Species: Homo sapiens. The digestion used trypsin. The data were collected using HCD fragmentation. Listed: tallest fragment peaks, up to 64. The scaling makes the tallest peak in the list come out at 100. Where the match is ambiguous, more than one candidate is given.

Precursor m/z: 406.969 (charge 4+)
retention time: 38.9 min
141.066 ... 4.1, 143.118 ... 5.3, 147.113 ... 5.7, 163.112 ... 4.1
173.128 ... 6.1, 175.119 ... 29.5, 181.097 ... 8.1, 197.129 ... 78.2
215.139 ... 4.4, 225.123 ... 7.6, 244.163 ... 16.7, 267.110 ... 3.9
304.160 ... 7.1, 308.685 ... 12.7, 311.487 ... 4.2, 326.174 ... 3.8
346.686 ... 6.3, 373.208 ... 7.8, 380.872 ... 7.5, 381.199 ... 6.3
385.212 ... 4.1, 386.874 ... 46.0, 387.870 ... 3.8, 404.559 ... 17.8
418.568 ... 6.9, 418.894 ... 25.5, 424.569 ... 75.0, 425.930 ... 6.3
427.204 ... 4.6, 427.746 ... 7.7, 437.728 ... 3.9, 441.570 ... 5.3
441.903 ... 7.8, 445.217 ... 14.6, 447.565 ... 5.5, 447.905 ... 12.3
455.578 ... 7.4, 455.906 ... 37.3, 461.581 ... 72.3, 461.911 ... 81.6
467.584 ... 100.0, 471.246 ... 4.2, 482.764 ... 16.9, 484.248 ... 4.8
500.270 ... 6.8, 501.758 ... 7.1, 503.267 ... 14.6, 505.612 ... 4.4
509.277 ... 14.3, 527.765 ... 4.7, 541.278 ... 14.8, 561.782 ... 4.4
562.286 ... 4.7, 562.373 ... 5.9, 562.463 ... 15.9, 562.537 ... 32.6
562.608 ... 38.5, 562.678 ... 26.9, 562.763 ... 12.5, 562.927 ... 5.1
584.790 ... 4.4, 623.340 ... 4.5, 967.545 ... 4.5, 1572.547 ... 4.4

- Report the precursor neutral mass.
  The expression (m/z − 1.00728) × 4 evaluates to 1623.847 Da.

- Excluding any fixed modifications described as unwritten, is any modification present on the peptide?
  Yes, as follows: cyclisation to pyroglutamate on the N-terminus.

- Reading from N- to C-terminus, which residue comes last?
  Arginine, symbol R.

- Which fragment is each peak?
  163.112 y3(3+) | 175.119 y1 | 197.129 a2 | 225.123 b2 | 244.163 y3(2+) | 308.685 y4(2+) | 326.174 a3 | 373.208 y5(2+) | 386.874 y8(3+) | 424.569 y9(3+) | 437.728 y6(2+) | 467.584 y10(3+) | 484.248 b11(3+) | 501.758 y7(2+)

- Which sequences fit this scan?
    (pyro)-QLELRQEEERRR	99%

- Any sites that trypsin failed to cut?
  3 (after R5, R10 and R11).